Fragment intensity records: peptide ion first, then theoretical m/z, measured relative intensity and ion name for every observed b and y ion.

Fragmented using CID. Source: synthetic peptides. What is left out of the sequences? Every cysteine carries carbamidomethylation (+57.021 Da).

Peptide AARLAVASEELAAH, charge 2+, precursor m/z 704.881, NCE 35
227.114 9 y2
298.151 7 y3
299.183 3 b3
327.208 2 b7^2
411.235 7 y4
412.267 3 b4
414.198 1 y8^2
435.246 1 b9^2
483.304 3 b5
499.251 2 y10^2
499.767 10 b10^2
540.278 9 y5
556.309 25 b11^2
582.372 34 b6
591.828 11 b12^2
627.346 6 b13^2
633.844 7 y12^2
653.409 13 b7
669.320 6 y6
669.362 6 y13^2
740.441 4 b8
756.352 5 y7
827.389 7 y8
869.484 12 b9
926.458 5 y9
997.495 3 y10
998.527 18 b10
1110.579 5 y11
1111.611 20 b11
1182.648 39 b12
1253.685 100 b13

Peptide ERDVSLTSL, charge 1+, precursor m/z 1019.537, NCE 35
286.151 2 b2
320.182 1 y3
401.178 13 b3
433.266 1 y4
500.246 5 b4
520.298 1 y5
587.278 4 b5
619.366 1 y6
700.362 6 b6
734.393 1 y7
801.410 7 b7
888.442 43 b8
890.494 100 y8

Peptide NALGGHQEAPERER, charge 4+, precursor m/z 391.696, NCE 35
154.092 1 y3^3
175.119 1 y1
186.087 10 b2
197.107 1 y4^3
229.458 1 y5^3
230.635 1 y3^2
253.137 1 y6^3
275.640 1 b6^2
295.156 1 y4^2
296.151 1 y7^3
299.171 7 b3
304.162 1 y2
343.683 2 y5^2
356.193 1 b4
379.201 5 y6^2
403.530 4 y10^3
413.214 1 b5
420.874 1 b12^3
422.538 100 y11^3
439.709 1 b9^2
443.723 1 y7^2
460.232 3 y12^3
460.263 3 y3
463.888 1 b13^3
483.911 18 y13^3
507.752 3 y8^2
550.273 1 b6
552.757 1 b11^2
576.281 1 y9^2
589.305 1 y4
604.792 1 y10^2
633.303 1 y11^2
678.332 1 b7
686.358 1 y5
689.845 1 y12^2
695.329 1 b13^2
757.395 1 y6
807.374 1 b8
878.411 1 b9

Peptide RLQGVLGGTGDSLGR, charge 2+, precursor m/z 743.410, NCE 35
232.140 1 y2
270.192 3 b2
345.224 2 y3
353.180 2 y7^2
391.238 1 b8^2
398.251 2 b3
410.201 1 y9^2
432.257 79 y4
455.272 4 b4
470.272 5 b10^2
516.278 1 y11^2
544.788 1 y12^2
547.283 2 y5
554.341 5 b5
571.302 2 b12^2
604.305 4 y6
656.354 2 b14^2
665.360 3 y14^2
667.425 8 b6
705.353 2 y7
724.446 3 b7
762.374 1 y8
781.468 3 b8
819.396 6 y9
882.516 5 b9
932.480 8 y10
939.537 4 b10
1031.548 4 y11
1054.564 100 b11
1088.569 6 y12
1141.596 5 b12
1216.628 4 y13
1254.680 4 b13
1311.702 7 b14
1329.712 10 y14